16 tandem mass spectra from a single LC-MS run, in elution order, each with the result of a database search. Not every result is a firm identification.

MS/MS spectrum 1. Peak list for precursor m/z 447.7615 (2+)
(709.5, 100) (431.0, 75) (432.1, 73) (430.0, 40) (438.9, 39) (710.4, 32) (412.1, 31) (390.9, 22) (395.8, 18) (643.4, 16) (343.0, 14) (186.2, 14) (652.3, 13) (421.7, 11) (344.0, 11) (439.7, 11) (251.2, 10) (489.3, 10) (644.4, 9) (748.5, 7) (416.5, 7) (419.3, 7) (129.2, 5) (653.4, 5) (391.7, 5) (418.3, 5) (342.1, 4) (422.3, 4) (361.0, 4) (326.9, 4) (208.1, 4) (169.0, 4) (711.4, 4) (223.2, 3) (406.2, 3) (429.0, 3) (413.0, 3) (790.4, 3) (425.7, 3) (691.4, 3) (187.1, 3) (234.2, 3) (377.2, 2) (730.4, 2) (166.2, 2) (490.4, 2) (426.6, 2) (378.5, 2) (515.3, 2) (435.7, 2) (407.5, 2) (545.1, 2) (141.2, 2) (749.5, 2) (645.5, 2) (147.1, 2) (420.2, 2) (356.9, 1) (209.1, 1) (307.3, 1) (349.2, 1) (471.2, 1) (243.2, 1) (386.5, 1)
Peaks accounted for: 418.3 y4 | 489.3 y5 +A | 652.3 y6 +Y | 326.9 y6++ | 709.5 y7 +G | 419.3 y8++ +K | 186.2 b2 +GK | 406.2 b4 +GY | 748.5 b8 | 129.2 y1-H2O | 691.4 y7-H2O | 730.4 b8-H2O | 438.9 precursor-H2O++ | 490.4 y5 isotope | 653.4 y6 isotope | 710.4 y7 isotope | 749.5 b8 isotope
Best hit: GKGYAGTIK (0.98)
Modifications: none | Elemental formula: C40H67N11O12 | Monoisotopic mass: 893.4971 Da | Explained intensity: 37% | Bond coverage: 6 of 8

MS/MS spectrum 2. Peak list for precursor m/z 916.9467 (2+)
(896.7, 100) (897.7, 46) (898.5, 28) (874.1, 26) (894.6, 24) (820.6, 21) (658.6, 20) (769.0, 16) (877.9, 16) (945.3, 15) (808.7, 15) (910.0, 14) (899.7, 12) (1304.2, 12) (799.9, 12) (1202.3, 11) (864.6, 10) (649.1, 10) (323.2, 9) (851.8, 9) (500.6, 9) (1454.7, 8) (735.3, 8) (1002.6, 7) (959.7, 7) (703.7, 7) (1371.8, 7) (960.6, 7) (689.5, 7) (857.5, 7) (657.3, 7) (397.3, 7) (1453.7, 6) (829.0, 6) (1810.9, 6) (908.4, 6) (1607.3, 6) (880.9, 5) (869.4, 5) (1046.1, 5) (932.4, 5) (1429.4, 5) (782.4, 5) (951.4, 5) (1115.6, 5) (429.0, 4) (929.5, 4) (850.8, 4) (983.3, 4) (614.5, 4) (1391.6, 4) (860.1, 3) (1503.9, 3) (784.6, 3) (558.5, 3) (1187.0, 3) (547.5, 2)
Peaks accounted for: 874.1 y7 | 945.3 y8 +A | 1391.6 y12 | 658.6 b6 | 735.3 b13++ | 799.9 b14++ +E | 864.6 b15++ +E | 323.2 b3-H2O
Best hit: ARLTSEETAPERQEES (0.99)
Modifications: none | Elemental formula: C73H121N23O32 | Monoisotopic mass: 1831.8548 Da | Explained intensity: 17% | Bond coverage: 7 of 15

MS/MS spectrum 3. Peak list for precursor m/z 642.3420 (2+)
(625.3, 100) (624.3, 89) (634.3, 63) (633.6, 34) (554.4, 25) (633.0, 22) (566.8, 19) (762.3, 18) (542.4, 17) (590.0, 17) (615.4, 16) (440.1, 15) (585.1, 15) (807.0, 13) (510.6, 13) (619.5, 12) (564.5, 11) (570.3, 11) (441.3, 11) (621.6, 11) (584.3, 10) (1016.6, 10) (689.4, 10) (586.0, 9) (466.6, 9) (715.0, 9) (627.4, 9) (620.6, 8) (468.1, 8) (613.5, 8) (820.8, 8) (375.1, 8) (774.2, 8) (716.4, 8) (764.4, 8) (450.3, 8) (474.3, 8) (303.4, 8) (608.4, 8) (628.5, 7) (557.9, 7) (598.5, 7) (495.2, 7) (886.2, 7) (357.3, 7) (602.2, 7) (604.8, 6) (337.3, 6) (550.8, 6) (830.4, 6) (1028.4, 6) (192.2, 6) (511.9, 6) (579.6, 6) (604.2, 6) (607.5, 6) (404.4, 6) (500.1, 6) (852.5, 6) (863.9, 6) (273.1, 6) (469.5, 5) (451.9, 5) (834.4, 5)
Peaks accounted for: nothing assigned
Best hit: no confident match

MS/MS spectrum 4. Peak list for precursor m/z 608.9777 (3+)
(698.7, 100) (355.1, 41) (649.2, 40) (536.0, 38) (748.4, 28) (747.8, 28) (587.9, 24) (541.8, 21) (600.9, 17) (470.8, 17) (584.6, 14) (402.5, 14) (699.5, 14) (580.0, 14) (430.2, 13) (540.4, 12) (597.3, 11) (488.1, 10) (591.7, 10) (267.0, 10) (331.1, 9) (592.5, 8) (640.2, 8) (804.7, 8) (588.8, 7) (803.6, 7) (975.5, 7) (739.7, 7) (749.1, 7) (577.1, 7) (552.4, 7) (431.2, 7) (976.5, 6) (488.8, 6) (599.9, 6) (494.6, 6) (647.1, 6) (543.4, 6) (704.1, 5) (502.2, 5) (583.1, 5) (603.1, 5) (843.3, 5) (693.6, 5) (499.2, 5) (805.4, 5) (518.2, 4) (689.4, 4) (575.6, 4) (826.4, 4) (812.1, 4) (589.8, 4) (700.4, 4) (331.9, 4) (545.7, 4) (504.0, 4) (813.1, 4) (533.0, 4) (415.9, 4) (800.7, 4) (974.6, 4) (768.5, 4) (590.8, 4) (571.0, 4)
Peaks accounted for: nothing assigned
Best hit: unidentified

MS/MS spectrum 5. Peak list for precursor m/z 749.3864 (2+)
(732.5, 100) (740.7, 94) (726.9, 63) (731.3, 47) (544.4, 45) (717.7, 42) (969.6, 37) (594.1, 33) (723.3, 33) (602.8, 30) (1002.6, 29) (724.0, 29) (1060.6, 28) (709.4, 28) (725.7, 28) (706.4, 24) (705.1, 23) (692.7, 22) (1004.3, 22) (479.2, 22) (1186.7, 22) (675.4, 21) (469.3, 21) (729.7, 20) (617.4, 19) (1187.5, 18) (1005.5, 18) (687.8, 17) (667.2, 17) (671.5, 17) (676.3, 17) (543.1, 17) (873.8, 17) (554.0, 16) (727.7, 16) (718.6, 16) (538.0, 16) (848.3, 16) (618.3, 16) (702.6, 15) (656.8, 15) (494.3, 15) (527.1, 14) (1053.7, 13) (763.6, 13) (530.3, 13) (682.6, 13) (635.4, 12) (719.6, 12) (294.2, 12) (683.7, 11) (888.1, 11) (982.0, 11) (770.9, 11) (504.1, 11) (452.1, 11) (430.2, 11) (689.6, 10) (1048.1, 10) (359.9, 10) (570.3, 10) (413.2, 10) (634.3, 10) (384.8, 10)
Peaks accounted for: nothing assigned
Best hit: unknown

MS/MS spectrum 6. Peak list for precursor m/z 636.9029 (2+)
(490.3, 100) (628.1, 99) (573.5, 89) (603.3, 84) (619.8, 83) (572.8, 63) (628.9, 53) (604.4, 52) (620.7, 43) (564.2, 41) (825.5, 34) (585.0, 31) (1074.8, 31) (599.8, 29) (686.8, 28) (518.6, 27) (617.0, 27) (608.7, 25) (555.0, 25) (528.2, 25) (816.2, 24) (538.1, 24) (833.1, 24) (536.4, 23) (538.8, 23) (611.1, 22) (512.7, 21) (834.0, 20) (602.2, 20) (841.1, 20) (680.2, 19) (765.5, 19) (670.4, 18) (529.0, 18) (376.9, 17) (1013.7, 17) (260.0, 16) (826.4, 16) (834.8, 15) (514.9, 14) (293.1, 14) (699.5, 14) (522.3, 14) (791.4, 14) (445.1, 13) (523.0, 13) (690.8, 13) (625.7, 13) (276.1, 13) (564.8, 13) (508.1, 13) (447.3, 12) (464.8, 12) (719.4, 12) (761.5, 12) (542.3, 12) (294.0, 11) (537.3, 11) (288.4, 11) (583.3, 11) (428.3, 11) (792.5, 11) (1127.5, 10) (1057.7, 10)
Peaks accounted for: 573.5 y5 | 670.4 y6 +P | 1074.8 y9 +TFR | 538.1 y9++ | 447.3 b4 | 603.3 b5 +R | 1013.7 b9 | 564.2 b10++ +L | 1057.7 y9-NH3 | 628.1 precursor-H2O++
Best hit: VVTFRPGQKLK (0.30)

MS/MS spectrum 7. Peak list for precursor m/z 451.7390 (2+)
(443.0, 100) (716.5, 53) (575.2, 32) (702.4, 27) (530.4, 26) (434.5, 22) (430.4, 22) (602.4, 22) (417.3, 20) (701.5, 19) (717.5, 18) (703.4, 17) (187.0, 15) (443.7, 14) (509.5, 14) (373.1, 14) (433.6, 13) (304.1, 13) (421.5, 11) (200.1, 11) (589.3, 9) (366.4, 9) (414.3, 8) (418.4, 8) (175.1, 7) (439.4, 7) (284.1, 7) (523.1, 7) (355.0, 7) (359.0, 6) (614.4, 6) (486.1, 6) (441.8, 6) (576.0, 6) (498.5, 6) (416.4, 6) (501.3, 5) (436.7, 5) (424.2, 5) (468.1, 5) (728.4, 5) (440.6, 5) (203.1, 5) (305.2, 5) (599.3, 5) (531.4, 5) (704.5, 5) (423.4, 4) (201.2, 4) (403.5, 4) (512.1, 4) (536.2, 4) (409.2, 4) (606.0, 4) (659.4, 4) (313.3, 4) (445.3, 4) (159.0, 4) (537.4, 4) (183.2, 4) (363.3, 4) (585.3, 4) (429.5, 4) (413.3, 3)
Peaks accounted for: 175.1 y1 +R | 304.1 y2 +E | 417.3 y3 +L | 530.4 y4 +L | 659.4 y5 +E | 716.5 y6 +G | 187.0 b2 +GE | 373.1 b4 +GE | 486.1 b5 +L | 599.3 b6 +L | 728.4 b7 +E | 414.3 y7-H2O++ | 468.1 b5-H2O | 159.0 a2 | 443.0 precursor-H2O++ | 418.4 y3 isotope | 531.4 y4 isotope | 717.5 y6 isotope
Best hit: GEGELLER (0.98)
Modifications: none | Elemental formula: C37H63N11O15 | Monoisotopic mass: 901.4505 Da | Explained intensity: 44% | Bond coverage: 6 of 7

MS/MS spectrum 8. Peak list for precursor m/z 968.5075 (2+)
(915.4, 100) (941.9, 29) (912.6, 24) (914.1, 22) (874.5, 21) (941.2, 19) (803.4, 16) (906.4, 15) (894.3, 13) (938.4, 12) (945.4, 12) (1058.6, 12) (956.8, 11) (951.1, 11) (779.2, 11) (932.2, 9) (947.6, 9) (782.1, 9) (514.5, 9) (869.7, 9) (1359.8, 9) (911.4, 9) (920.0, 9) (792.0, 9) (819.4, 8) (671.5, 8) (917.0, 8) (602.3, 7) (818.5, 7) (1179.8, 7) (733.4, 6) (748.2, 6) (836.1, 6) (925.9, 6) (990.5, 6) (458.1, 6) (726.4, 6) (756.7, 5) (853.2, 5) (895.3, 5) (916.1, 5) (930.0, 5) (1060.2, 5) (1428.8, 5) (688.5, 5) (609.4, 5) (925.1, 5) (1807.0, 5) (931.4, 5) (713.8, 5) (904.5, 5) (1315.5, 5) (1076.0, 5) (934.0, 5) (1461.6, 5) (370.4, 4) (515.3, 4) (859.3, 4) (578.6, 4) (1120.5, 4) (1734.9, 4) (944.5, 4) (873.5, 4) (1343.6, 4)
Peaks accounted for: nothing assigned
Best hit: unknown

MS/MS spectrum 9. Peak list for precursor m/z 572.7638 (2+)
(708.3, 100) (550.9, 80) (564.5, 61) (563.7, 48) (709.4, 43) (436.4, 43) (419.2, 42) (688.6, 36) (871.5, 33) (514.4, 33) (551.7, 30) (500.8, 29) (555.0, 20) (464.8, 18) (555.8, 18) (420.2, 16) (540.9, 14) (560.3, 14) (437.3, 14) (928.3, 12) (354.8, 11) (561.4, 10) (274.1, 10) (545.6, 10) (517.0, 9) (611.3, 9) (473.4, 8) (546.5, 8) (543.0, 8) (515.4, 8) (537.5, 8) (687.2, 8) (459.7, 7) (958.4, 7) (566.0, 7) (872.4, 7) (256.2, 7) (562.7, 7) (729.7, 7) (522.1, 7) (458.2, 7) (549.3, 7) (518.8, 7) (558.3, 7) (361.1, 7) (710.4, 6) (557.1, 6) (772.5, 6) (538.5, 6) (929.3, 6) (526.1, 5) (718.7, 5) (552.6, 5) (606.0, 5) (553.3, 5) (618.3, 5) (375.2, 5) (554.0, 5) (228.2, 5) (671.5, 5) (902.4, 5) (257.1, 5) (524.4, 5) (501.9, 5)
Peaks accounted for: 361.1 y3 +EGR | 524.4 y4 +Y | 611.3 y5 +S | 708.3 y6 +P | 354.8 y6++ | 871.5 y7 +Y | 436.4 y7++ | 958.4 y8 +S | 274.1 b2 +WS | 256.2 b2-H2O | 419.2 b3-H2O | 563.7 precursor-H2O++ | 420.2 b3-H2O isotope | 709.4 y6 isotope | 872.4 y7 isotope
Best hit: WSYPSYEGR (0.95)
Modifications: none | Elemental formula: C53H69N13O16 | Monoisotopic mass: 1143.4985 Da | Explained intensity: 39% | Bond coverage: 6 of 8

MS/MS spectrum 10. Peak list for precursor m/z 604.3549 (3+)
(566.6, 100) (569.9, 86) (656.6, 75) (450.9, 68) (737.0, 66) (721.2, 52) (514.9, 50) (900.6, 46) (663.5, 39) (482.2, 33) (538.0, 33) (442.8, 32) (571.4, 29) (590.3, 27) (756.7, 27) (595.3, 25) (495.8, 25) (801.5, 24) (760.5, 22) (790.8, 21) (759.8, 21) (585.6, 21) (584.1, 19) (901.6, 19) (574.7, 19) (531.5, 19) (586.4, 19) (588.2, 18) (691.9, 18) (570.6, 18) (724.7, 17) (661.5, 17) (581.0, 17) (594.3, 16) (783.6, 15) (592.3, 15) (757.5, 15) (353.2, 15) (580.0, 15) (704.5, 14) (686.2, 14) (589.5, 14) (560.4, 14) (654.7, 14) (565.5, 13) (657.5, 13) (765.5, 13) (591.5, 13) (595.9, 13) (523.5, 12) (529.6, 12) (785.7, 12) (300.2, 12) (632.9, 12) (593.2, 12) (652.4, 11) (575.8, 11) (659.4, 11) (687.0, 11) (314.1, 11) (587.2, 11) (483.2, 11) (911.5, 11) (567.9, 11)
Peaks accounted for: 588.2 y6 | 900.6 y10 | 450.9 y10++ | 514.9 y11++ +K | 656.6 y14++ +LGL | 721.2 y15++ +E | 756.7 y16++ +A | 538.0 y17+++ +V | 300.2 b3 +EAV | 911.5 b9 | 353.2 b4-H2O | 482.2 b5-H2O | 595.3 b6-H2O | 765.5 b8-H2O | 571.4 y12++ or y6-NH3 | 483.2 b5-H2O isotope | 901.6 y10 isotope
Best hit: EAVAELGLKPGASASAVIK (0.90)
Modifications: none | Elemental formula: C80H139N21O26 | Monoisotopic mass: 1810.0200 Da | Explained intensity: 35% | Bond coverage: 7 of 18

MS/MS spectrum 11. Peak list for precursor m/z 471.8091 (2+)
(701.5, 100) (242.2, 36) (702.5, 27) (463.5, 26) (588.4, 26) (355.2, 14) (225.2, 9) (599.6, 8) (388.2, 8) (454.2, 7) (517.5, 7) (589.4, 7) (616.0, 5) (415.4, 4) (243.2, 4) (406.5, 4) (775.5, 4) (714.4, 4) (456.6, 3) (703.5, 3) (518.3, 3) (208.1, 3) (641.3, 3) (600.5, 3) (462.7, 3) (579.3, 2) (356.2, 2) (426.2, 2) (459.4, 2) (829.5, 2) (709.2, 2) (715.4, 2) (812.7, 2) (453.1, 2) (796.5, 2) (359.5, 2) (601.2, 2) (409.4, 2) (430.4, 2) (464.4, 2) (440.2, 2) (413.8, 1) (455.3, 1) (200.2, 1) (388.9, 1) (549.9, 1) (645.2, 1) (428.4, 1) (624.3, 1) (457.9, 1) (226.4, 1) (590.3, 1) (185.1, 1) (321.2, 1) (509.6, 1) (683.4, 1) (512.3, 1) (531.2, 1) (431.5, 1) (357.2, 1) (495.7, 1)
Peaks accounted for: 517.5 y5 | 588.4 y6 +A | 701.5 y7 +L | 829.5 y8 +Q | 415.4 y8++ | 242.2 b2 +LQ | 355.2 b3 +L | 426.2 b4 +A | 225.2 b2-NH3 | 518.3 y5 isotope | 589.4 y6 isotope | 702.5 y7 isotope
Best hit: LQLASGLLK (0.98)
Modifications: none | Elemental formula: C43H79N11O12 | Monoisotopic mass: 941.5910 Da | Explained intensity: 63% | Bond coverage: 4 of 8

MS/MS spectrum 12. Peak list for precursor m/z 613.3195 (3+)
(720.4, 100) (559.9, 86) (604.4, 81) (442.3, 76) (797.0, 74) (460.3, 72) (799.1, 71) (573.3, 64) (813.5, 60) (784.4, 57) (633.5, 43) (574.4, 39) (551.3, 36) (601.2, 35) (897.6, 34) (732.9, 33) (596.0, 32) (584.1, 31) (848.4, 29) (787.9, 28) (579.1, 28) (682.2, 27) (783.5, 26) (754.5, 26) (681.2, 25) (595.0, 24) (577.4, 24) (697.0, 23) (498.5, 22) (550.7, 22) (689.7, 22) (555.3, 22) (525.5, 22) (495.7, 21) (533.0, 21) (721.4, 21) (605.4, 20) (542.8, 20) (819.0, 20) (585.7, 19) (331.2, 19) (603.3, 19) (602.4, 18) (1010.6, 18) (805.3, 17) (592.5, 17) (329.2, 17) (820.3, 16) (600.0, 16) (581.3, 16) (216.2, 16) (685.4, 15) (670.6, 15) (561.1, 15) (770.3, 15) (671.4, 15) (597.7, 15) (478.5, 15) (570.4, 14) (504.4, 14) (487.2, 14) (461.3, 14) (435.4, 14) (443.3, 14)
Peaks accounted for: 331.2 y3 +VGR | 460.3 y4 +E | 573.3 y5 +I | 720.4 y6 +F | 848.4 y7 +Q | 498.5 y8++ +F | 495.7 b8++ | 559.9 b9++ +Q | 633.5 b10++ +F | 754.5 b12++ +IE | 461.3 y4 isotope | 721.4 y6 isotope
Best hit: TERLNNDFQFIEVGR (0.98)
Modifications: none | Elemental formula: C80H124N24O26 | Monoisotopic mass: 1836.9119 Da | Explained intensity: 27% | Bond coverage: 6 of 14

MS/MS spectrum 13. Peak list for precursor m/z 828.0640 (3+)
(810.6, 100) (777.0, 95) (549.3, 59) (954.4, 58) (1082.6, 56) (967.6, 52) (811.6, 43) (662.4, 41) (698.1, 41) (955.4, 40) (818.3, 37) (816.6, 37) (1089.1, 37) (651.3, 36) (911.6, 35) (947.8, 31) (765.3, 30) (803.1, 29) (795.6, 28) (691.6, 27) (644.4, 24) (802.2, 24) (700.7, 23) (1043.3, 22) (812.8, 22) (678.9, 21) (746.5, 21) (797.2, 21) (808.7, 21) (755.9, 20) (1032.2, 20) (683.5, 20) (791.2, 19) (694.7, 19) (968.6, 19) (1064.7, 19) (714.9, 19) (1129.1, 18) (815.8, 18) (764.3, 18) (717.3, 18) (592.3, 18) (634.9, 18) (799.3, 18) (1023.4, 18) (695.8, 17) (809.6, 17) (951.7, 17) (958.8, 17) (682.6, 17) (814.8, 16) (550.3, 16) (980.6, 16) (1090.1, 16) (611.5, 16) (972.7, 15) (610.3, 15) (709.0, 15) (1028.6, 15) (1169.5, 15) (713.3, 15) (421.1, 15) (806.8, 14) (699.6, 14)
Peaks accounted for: 549.3 y4 | 662.4 y5 +L | 954.4 y7 +EY | 1082.6 y8 +Q | 651.3 b5 | 765.3 b12++ | 967.6 b15++ +EYL | 1032.2 b16++ +E | 644.4 b10++ or y5-H2O | 550.3 y4 isotope | 955.4 y7 isotope
Best hit: YETTRQEEYSLQEYLELC(cam)K (0.75)

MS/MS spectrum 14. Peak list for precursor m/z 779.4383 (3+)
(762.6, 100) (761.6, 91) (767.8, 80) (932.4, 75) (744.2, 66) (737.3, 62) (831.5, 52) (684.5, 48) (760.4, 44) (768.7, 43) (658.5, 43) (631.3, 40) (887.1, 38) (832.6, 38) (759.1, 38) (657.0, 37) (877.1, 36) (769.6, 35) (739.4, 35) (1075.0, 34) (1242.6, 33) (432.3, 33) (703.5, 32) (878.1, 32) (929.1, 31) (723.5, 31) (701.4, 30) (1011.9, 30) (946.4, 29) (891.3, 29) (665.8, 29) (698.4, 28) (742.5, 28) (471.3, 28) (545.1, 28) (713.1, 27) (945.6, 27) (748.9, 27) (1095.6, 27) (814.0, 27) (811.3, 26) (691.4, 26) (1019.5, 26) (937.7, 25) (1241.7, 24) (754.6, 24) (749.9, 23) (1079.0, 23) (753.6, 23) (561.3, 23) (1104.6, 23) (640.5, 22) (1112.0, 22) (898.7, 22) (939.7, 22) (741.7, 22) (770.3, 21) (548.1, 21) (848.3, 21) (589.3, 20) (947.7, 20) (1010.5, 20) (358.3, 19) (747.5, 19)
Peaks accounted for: 631.3 y6 | 760.4 y7 +E | 831.5 y8 +A | 932.4 y9 +T | 548.1 y10++ +Y | 877.1 y16++ | 1112.0 y20++ | 471.3 b4 | 1241.7 b11 | 753.6 b13++ +YT | 1095.6 y10 or b20++
Best hit: IDELIKPVFDAYTAETGVKVK (0.90)
Modifications: none | Elemental formula: C108H174N24O33 | Monoisotopic mass: 2335.2675 Da | Explained intensity: 18% | Bond coverage: 8 of 20

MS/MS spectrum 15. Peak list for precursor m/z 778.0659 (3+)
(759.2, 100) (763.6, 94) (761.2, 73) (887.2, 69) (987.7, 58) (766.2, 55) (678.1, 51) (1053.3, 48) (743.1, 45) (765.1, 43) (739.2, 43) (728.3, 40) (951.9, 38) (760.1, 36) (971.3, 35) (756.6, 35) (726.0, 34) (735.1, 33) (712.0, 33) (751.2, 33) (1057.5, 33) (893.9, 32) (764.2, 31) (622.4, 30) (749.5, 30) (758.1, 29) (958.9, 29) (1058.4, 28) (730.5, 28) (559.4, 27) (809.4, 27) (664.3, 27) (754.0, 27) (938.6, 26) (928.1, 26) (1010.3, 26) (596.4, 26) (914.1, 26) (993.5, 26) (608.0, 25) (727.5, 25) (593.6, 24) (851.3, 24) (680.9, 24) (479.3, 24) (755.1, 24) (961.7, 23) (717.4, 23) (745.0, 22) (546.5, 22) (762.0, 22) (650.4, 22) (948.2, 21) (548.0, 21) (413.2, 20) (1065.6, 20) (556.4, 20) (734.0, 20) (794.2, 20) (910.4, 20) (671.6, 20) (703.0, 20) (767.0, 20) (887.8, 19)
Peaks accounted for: nothing assigned
Best hit: unknown

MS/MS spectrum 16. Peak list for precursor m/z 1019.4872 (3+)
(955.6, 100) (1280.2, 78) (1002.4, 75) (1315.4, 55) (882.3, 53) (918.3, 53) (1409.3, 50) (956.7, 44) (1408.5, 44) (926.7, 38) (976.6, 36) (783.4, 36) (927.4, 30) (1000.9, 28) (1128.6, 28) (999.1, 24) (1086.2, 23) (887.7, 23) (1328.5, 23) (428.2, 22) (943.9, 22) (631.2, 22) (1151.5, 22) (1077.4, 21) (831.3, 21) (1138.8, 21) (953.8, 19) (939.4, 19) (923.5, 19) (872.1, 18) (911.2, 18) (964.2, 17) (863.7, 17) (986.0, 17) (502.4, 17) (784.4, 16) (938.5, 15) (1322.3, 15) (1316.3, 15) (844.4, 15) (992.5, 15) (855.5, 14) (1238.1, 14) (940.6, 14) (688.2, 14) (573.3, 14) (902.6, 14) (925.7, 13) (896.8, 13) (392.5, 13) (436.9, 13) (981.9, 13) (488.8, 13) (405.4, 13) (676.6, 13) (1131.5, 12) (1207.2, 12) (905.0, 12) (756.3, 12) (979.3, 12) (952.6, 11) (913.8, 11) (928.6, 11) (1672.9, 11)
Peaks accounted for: nothing assigned
Best hit: not identified

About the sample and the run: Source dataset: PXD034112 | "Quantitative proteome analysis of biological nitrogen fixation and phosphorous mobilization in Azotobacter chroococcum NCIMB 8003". Conditions of this sample: organism: Azotobacter chroococcum; strain: NCIMB 8003; material: cells. Enzyme used for proteolysis: trypsin. Instrument: Orbitrap Fusion, CID. MS2 resolution: low (0.5 m/z tolerance).